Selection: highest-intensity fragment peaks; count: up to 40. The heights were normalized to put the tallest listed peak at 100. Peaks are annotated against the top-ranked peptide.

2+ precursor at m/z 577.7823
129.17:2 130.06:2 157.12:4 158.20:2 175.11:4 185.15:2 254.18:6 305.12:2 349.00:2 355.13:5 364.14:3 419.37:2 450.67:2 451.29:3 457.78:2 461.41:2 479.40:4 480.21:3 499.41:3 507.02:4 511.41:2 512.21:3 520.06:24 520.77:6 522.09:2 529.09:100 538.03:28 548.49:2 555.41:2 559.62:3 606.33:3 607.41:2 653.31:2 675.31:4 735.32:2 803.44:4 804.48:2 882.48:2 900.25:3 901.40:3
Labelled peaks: nothing assigned
Best match: unassigned
Measured neutral mass: 1153.550 Da

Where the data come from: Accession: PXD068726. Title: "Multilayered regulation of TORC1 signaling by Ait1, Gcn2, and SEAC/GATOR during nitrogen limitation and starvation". The specimen is from Saccharomyces cerevisiae. Enzyme used for proteolysis: trypsin. MS/MS acquired on Orbitrap Fusion Lumos. MS2 resolution: low (0.5 m/z tolerance).